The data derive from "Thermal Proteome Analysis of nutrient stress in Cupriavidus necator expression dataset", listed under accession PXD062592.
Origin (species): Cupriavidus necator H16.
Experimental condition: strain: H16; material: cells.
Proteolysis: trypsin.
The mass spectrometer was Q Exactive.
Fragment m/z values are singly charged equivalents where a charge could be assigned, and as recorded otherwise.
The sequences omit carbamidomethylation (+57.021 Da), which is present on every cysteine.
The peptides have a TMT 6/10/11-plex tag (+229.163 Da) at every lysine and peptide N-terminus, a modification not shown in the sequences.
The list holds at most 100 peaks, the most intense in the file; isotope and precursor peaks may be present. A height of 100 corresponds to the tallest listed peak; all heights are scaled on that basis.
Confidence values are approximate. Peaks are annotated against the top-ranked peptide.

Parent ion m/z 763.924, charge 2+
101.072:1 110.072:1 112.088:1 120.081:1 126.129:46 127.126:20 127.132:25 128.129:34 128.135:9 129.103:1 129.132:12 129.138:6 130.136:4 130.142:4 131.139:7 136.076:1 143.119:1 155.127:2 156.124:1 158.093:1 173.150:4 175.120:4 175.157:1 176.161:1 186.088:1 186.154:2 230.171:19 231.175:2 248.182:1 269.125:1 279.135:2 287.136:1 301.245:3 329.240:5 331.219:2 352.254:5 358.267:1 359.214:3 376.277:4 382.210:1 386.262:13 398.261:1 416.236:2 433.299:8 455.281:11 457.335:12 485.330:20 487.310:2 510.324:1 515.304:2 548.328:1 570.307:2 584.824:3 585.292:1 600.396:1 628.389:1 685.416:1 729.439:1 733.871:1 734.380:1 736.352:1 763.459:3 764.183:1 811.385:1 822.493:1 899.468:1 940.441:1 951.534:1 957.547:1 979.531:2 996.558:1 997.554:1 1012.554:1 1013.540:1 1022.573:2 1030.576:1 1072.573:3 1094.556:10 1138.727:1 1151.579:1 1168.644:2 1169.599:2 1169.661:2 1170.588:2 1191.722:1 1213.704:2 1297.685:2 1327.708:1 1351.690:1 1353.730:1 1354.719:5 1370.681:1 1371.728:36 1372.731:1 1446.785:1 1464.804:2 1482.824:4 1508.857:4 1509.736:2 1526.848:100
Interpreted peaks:
* 376.28 = y(1)
* 433.30 = y(2)
* 570.31 = y(3)
* 899.47 = y(6)
* 1012.55 = y(7)
* 1168.64 = y(9)
* 584.82 = y(9)^2
* 359.21 = b(1)
* 416.24 = b(2)
* 515.30 = b(3)
* 628.39 = b(4)
* 729.44 = b(5)
* 957.55 = b(7)
* 1094.56 = b(8)
* 1151.58 = b(9)
* 358.27 = y(1)-18
* 331.22 = a(1)
* 487.31 = a(3)
* 600.40 = a(4)
* 1526.85 = p
* 230.17 = whole tag
* 126.13 = reporter ion
* 127.13 = reporter ion
* 127.13 = reporter ion
* 128.13 = reporter ion
* 128.14 = reporter ion
* 129.13 = reporter ion
* 129.14 = reporter ion
* 130.14 = reporter ion
* 130.14 = reporter ion
* 131.14 = reporter ion
* 231.18 = whole tag+i
Best match: EGVITVEDGK plus a sodium ion in place of a proton (+21.982 Da), site not determined - possible, 40%
Observed mass: 1525.833 Da